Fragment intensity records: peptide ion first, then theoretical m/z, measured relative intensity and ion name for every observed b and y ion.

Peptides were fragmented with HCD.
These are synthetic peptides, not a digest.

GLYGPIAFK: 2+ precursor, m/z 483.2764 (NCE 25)
795.440(1.000) = y7+; 632.377(0.664) = y6+; 398.224(0.505) = y7++; 171.113(0.368) = b2+; 575.355(0.290) = y5+; 147.113(0.160) = y1+;
288.181(0.101) = y5++; 365.218(0.078) = y3+; 391.198(0.067) = b4+; 334.176(0.065) = b3+; 294.181(0.052) = y2+

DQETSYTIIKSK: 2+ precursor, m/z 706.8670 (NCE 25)
244.093(1.000) = b2+; 1040.599(0.887) = y9+; 1169.641(0.835) = y10+; 939.551(0.625) = y8+; 649.354(0.424) = y11++; 373.135(0.399) = b3+;
362.240(0.389) = y3+; 852.519(0.333) = y7+; 475.324(0.319) = y4+; 585.324(0.308) = y10++; 234.145(0.293) = y2+; 689.456(0.262) = y6+;
474.183(0.146) = b4+; 588.408(0.146) = y5+; 147.113(0.073) = y1+; 1051.494(0.068) = b9+; 825.326(0.067) = b7+; 938.410(0.063) = b8+;
1266.621(0.042) = b11+; 520.803(0.041) = y9++; 724.278(0.038) = b6+; 561.215(0.019) = b5+

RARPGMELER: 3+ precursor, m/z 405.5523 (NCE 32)
175.119(1.000) = y1+; 399.706(0.706) = b7++; 529.774(0.542) = y9++; 520.769(0.435) = b9++; 546.288(0.375) = y4+; 417.246(0.331) = y3+;
831.403(0.251) = y7+; 456.248(0.216) = b8++; 734.350(0.161) = y6+; 304.162(0.153) = y2+; 192.627(0.133) = b3++; 677.329(0.114) = y5+;
416.205(0.111) = y7++; 228.146(0.060) = b2+; 335.184(0.056) = b6++; 269.664(0.045) = b5++; 494.256(0.043) = y8++; 339.168(0.028) = y5++;
384.247(0.026) = b3+

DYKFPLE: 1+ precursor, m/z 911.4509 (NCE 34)
554.261(1.000) = b4+; 358.197(0.464) = y3+; 505.266(0.272) = y4+; 407.193(0.169) = b3+; 261.145(0.115) = y2+; 279.098(0.064) = b2+;
651.314(0.048) = b5+; 633.361(0.041) = y5+; 764.398(0.029) = b6+; 148.060(0.025) = y1+; 796.424(0.012) = y6+

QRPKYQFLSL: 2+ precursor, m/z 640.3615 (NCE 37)
285.167(1.000) = b2+; 219.134(0.677) = y2+; 801.437(0.648) = b6+; 510.315(0.377) = b4+; 132.102(0.288) = y1+; 948.505(0.284) = b7+;
673.378(0.266) = b5+; 382.220(0.207) = b3+; 337.193(0.179) = b5++; 1061.589(0.112) = b8+; 474.756(0.091) = b7++

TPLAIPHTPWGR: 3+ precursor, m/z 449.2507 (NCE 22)
515.273(1.000) = y4+; 574.322(0.893) = y10++; 425.720(0.824) = y7++; 416.240(0.788) = b8++; 517.780(0.531) = y9++; 365.716(0.489) = b7++;
199.108(0.368) = b2+; 622.849(0.358) = y11++; 616.320(0.291) = y5+; 850.432(0.266) = y7+; 258.140(0.235) = y4++; 482.262(0.207) = y8++;
312.192(0.146) = b3+; 383.229(0.139) = b4+; 308.664(0.116) = y5++; 496.313(0.089) = b5+; 730.425(0.063) = b7+; 377.193(0.057) = y6++;
593.366(0.047) = b6+; 753.379(0.042) = y6+; 418.220(0.035) = y3+; 831.472(0.031) = b8+

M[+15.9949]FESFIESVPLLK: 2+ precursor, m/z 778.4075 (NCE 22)
470.334(1.000) = y4+; 785.477(0.456) = y7+; 424.154(0.455) = b3+; 295.111(0.421) = b2+; 898.561(0.380) = y8+; 1132.661(0.328) = y10+;
656.434(0.240) = y6+; 771.338(0.205) = b6+; 1261.704(0.185) = y11+; 511.186(0.177) = b4+; 1045.629(0.170) = y9+; 658.254(0.133) = b5+;
147.113(0.110) = y1+; 1086.481(0.104) = b9+; 569.402(0.103) = y5+; 900.381(0.095) = b7+; 260.197(0.068) = y2+; 987.413(0.047) = b8+;
1409.702(0.034) = b12+; 373.281(0.027) = y3+; 1408.772(0.019) = y12+; 1296.618(0.010) = b11+; 631.356(0.008) = y11++; 704.890(0.006) = y12++;
523.318(0.004) = y9++; 1183.534(0.004) = b10+

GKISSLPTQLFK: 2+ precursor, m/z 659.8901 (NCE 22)
1020.572(1.000) = y9+; 733.424(0.978) = y6+; 186.124(0.807) = b2+; 1133.656(0.713) = y10+; 586.356(0.520) = b6+; 299.208(0.444) = b3+;
933.540(0.324) = y8+; 846.508(0.224) = y7+; 386.240(0.173) = b4+; 294.181(0.132) = y2+; 473.272(0.123) = b5+; 1025.599(0.099) = b10+;
147.113(0.092) = y1+; 1172.667(0.088) = b11+; 567.332(0.066) = y10++; 407.265(0.050) = y3+; 912.515(0.048) = b9+; 631.379(0.042) = y11++;
586.837(0.033) = b11++; 636.372(0.032) = y5+; 535.324(0.017) = y4+

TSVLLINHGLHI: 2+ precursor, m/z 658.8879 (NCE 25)
803.452(1.000) = y7+; 916.536(0.875) = y8+; 593.341(0.771) = b11++; 690.368(0.714) = y6+; 515.314(0.690) = y9++; 564.848(0.563) = y10++;
288.155(0.544) = b3+; 401.239(0.541) = b4+; 1029.620(0.513) = y9+; 269.161(0.426) = y2+; 1048.615(0.377) = b10+; 514.324(0.269) = b5+;
439.266(0.231) = y4+; 576.325(0.219) = y5+; 608.364(0.213) = y11++; 458.772(0.206) = y8++; 189.087(0.201) = b2+; 1128.689(0.114) = y10+;
132.102(0.109) = y1+; 878.509(0.098) = b8+; 382.245(0.066) = y3+

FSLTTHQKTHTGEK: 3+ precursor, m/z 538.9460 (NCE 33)
734.381(1.000) = y13++; 690.865(0.690) = y12++; 634.323(0.515) = y11++; 533.275(0.270) = y9++; 583.799(0.232) = y10++; 235.108(0.208) = b2+;
928.485(0.126) = y8+; 672.331(0.114) = y6+; 800.426(0.107) = y7+; 434.225(0.106) = y4+; 147.113(0.079) = y1+; 333.177(0.073) = y3+;
571.283(0.069) = y5+; 670.341(0.055) = b12++; 1065.544(0.049) = y9+; 464.746(0.024) = y8++; 1166.591(0.020) = y10+; 276.155(0.019) = y2+;
815.405(0.013) = b7+; 550.287(0.013) = b5+; 1267.639(0.012) = y11+; 286.145(0.011) = y5++

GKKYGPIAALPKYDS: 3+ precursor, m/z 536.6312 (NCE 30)
609.288(1.000) = y5+; 443.761(0.217) = b9++; 408.242(0.168) = b8++; 722.372(0.138) = y6+; 864.446(0.131) = y8+; 372.724(0.131) = b7++;
305.148(0.130) = y5++; 886.515(0.126) = b9+; 793.409(0.122) = y7+; 500.303(0.102) = b10++; 744.440(0.086) = b7+; 815.477(0.069) = b8+;
186.124(0.061) = b2+; 361.690(0.052) = y6++; 512.235(0.050) = y4+; 316.182(0.048) = b6++; 534.303(0.042) = b5+; 106.050(0.040) = y1+;
999.599(0.038) = b10+; 711.885(0.034) = y13++; 751.922(0.032) = b14++; 221.077(0.031) = y2+; 384.140(0.031) = y3+; 631.356(0.030) = b6+;
477.282(0.028) = b4+; 314.219(0.025) = b3+; 694.408(0.019) = b13++; 977.530(0.011) = y9+; 612.877(0.011) = b12++; 537.795(0.006) = y10++;
548.829(0.005) = b11++; 1294.668(0.003) = y12+; 267.655(0.002) = b5++

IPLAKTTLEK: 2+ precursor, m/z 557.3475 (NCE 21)
500.806(1.000) = y9++; 903.551(0.142) = y8+; 452.279(0.101) = y8++; 211.144(0.094) = b2+; 967.582(0.080) = b9+; 790.467(0.070) = y7+;
1000.604(0.054) = y9+; 147.113(0.053) = y1+; 719.430(0.052) = y6+; 591.335(0.047) = y5+; 324.228(0.036) = b3+; 395.265(0.029) = b4+;
523.360(0.018) = b5+; 276.155(0.015) = y2+